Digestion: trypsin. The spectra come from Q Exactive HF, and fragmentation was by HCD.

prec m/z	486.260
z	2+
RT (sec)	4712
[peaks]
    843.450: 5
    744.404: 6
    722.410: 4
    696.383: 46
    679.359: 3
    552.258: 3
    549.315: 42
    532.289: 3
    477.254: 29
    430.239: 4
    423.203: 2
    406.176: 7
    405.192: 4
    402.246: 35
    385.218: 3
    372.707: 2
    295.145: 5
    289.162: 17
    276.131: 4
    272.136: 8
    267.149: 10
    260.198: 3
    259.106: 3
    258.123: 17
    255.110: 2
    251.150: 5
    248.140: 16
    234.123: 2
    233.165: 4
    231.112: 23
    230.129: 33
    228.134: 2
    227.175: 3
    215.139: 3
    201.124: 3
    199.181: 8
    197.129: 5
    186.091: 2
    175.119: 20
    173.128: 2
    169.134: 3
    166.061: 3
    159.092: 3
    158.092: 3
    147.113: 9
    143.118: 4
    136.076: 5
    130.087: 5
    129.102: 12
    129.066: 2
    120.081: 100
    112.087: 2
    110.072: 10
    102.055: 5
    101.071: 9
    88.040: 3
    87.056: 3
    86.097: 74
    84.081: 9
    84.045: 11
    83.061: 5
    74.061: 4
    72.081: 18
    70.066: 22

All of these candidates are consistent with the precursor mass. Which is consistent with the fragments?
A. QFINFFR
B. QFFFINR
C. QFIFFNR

Best fit: B

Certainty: firm, 99%
Peaks accounted for:
mz,ion
120.081,immonium F
86.097,immonium L/I
696.383,y5
549.315,y4
402.246,y3
477.254,p-18^2+
175.119,y1
258.123,b2-18
289.162,y2
248.140,a2
84.045,immonium Q-17
267.149,internal FF-28
101.071,a1
272.136,y2-17
406.176,b3-17
295.145,internal FF
843.450,y6
405.192,b3-18
276.131,b2
532.289,y4-17
679.359,y5-17
385.218,y3-17
259.106,b2-17
87.056,immonium N
158.092,y1-17
552.258,b4-18
423.203,b3
112.087,immonium R-17
228.134,internal IN